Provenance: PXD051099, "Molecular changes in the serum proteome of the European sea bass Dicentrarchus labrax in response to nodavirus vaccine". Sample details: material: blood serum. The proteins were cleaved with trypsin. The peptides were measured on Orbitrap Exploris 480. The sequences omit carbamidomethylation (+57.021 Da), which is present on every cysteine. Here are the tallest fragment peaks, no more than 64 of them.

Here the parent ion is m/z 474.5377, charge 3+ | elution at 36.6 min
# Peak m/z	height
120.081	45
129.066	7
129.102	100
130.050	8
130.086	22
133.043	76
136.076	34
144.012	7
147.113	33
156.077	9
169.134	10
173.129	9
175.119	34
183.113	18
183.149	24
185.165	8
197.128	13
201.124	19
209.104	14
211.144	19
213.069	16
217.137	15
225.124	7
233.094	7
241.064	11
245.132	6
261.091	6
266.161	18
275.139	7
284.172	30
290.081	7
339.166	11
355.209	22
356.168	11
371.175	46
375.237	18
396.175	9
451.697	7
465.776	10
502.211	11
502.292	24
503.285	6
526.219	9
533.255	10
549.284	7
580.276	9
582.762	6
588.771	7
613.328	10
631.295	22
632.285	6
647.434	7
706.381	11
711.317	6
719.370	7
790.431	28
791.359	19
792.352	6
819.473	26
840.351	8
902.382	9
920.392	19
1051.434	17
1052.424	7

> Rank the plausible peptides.
CPLMECEFAHK
Confidence in the match: 0.99

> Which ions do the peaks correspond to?
147.113 [y1]; 284.172 [y2]; 355.209 [y3]; 396.175 [y6++]; 920.392 [y7]; 1051.434 [y8]; 526.219 [y8++]; 582.762 [y9++]; 371.175 [b3]; 502.211 [b4]; 129.102 [y1-H2O]; 130.086 [y1-NH3]; 266.161 [y2-H2O]; 902.382 [y7-H2O]; 451.697 [y7-H2O++]; 133.043 [a1]; 120.081 [F immonium]

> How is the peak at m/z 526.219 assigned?
m/z: 526.219 | Ion: y8++ | Description: the last 8 residues (MECEFAHK), charge 2+

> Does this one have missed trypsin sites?
Missed cleavages: none.

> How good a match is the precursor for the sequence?
m/z (calc) = 474.5385; error = -1.8 ppm.

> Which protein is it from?
Cystatin fetuin-B-type domain-containing protein (A0A8P4G3X5), residues 223 to 233.